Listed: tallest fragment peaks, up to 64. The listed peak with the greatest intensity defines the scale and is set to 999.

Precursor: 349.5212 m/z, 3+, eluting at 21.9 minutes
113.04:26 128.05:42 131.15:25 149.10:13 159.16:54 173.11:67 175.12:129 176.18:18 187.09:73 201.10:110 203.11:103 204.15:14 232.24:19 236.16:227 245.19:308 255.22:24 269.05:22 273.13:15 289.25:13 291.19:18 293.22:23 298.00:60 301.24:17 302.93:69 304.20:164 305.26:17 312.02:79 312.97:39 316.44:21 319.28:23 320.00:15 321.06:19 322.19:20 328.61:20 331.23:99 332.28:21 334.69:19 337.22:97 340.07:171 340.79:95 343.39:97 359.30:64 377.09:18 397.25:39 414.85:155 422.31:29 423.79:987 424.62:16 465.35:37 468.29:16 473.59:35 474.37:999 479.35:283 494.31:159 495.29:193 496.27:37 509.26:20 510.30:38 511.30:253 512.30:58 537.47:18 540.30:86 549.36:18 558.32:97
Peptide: VTEIDEKGR [99%]
Modified residues: none | Formula: C43H75N13O17 | Intensity explained: 52% | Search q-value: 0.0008 | From protein: Polyribonucleotide nucleotidyltransferase (pnp, Q18BI4) | Location: 678-686 | Order taken from the database: I4-D5, E6-G8
Annotation: y1 (175.12), y4++ (245.19), y6++ (359.30), y7++ (423.79), y8++ (474.37), b2 (201.10), b5 (558.32), y4-H2O++ (236.16), y7-H2O++ (414.85), b5-H2O (540.30), a2 (173.11)

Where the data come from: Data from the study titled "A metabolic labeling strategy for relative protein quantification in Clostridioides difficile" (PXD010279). This sample is of Clostridioides difficile 630 origin. Sample details: strain: 630Δerm; material: cells; extract: cytosolic protein fraction; medium: brain heart infusion (BHI) complex medium; time: late exponential phase; internal standard: 15N-labelled cells grown on 15N-CDCM. The protease here was trypsin. MS2 spectra: CID, acquired on LTQ Orbitrap Velos. Fragments were measured at unit resolution, so match them within 0.5 m/z.